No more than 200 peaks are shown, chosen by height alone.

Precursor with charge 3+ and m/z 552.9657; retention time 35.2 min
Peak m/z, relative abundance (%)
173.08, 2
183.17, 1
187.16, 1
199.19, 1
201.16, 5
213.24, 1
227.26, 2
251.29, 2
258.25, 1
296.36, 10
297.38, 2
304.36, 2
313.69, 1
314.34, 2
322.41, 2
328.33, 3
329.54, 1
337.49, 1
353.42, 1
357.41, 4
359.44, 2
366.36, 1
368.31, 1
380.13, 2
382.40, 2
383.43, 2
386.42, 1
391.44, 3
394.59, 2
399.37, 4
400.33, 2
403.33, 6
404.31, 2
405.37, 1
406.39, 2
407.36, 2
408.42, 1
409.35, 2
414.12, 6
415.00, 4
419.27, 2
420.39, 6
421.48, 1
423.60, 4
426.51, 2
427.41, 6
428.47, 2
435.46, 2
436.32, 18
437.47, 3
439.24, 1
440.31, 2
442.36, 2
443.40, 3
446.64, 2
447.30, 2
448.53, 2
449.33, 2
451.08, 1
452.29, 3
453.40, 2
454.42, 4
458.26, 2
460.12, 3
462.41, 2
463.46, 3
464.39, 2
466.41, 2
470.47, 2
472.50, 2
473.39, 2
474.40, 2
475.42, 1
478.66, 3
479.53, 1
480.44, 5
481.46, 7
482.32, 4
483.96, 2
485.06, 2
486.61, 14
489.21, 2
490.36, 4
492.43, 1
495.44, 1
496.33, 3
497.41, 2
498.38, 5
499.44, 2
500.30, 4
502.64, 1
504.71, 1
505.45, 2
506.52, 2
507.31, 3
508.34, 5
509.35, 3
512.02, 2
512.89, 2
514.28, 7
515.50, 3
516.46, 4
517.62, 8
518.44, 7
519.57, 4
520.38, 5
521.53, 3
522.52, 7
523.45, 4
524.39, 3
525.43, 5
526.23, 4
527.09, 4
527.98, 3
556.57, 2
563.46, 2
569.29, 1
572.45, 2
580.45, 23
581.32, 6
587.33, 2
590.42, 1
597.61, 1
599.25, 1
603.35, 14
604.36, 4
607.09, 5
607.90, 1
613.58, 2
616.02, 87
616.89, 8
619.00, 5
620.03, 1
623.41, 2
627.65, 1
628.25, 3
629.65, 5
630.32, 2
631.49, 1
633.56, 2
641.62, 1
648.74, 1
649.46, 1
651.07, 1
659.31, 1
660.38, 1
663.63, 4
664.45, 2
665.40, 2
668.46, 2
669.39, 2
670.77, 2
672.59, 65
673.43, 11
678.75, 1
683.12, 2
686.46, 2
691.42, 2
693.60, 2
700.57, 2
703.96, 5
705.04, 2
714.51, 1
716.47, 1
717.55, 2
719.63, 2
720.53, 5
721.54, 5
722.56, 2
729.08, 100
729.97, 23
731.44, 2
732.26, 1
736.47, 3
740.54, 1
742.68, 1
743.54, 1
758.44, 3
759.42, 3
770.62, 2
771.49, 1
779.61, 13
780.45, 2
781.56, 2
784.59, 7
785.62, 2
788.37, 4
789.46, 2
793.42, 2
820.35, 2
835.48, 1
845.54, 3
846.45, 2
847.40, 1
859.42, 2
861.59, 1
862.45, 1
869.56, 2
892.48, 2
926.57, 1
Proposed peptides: {"VTLLADK(+57.02)AGQAEVER": "tentative", "VTLLAD(+57.02)KAGQAEVER": "doubtful"}
Assigned peaks, taking the likeliest candidate: b2 (201.16); b3-H2O (296.36); b3 (314.34); y3 (403.33); y3+i (404.31); b4 (427.41); b4+i (428.47); y13^3 (486.61); b5 (498.38); y10^2 (580.45); y5 (603.35); y5+i (604.36); y11^2 (616.02); y12^2 (672.59); y13^2 (729.08); y14^2 (779.61); y7 (788.37); y7+i (789.46); b8 (869.56)

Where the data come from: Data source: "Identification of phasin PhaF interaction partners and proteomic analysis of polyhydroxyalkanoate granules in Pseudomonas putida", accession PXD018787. Derived from Pseudomonas putida KT2440. Experimental condition: strain: KT2440; material: PHA granules; medium: M63 nitrogen-limited minimal medium with 15 mM sodium octanoate; time: 24 hours; extract: sucrose gradient granule isolation. The proteins underwent trypsin digestion. The instrument was LTQ Orbitrap Velos, and the fragmentation method was CID. Fragments were measured at unit resolution, so match them within 0.5 m/z.